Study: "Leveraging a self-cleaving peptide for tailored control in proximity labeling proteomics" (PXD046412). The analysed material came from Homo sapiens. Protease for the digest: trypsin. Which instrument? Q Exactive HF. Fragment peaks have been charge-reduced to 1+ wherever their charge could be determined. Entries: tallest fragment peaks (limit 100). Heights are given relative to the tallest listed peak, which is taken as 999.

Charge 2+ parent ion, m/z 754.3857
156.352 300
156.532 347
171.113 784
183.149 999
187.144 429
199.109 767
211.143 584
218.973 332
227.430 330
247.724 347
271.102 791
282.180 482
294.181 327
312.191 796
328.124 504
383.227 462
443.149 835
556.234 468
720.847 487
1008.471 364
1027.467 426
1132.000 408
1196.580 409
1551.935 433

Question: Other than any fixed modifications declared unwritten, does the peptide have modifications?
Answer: No modification to report.

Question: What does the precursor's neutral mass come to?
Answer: 1506.757 Da = 2 × (m/z − 1.00728).

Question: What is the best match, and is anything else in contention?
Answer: TPLAVELEVLDGHD [confident]

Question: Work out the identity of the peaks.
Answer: a2 = 171.113 | internal PL-CO = 183.149 | b2 = 199.109 | internal PL = 211.143 | y2 = 271.102 | internal PLA = 282.180 | b3-H2O = 294.181 | b3 = 312.191 | y3 = 328.124 | b4 = 383.227 | y4 = 443.149 | y5 = 556.234 | y11 = 1196.580

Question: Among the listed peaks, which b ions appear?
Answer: b2, b3 and b4.